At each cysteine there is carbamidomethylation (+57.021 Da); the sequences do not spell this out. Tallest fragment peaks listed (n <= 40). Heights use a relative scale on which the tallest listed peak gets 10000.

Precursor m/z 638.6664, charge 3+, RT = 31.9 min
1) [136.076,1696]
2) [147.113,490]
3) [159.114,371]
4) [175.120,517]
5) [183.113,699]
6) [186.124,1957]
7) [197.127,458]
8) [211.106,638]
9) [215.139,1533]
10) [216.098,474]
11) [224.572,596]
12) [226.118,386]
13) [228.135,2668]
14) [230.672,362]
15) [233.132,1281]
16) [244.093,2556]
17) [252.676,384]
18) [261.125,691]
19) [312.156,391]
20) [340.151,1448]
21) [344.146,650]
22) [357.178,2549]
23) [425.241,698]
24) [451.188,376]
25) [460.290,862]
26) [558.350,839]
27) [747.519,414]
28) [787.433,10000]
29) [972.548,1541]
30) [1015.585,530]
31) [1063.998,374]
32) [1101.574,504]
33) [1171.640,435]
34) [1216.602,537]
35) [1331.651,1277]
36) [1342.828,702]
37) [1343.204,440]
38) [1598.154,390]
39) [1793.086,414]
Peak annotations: {"y1 +R": 175.120, "y4 +AIT": 460.290, "y7 +PTE": 787.433, "y9 +GK": 972.548, "y12 +DDE": 1331.651, "b2 +IN": 228.135, "b3 +E": 357.178, "y3-18(2+)": 186.124, "b2-17": 211.106, "b3-17": 340.151, "int(IT)": 215.139, "int(NE-28)": 216.098, "int(NE)": 244.093, "int(LDD)": 344.146}
Match: INELLDDEGKPTEAITR
How sure: 0.99
PTMs: none
Molecular formula: C81H136N22O31
Calculated monoisotopic mass: 1912.9742 Da
Precursor mass error: +1.7 ppm
Matched intensity: 66%
Backbone bonds with an ion: 7 of 16
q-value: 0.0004
Protein: Phosphoketolase (SMACR_08757, A0A8S8ZI24)
Residues: 360-376
Protein's organism: Sordaria macrospora
Observed mass: 1912.977 Da
Order not shown by the fragments: I1-N2, D6-E8, G9-K10, P11-E13, A14-T16

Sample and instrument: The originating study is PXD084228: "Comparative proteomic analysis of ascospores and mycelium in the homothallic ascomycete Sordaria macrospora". Taxon: Sordaria macrospora. Recorded for this sample: genotype: wild type; medium: SWG medium. Protein digestion was performed with trypsin. Fragment spectra were generated by HCD and measured on Q Exactive HF.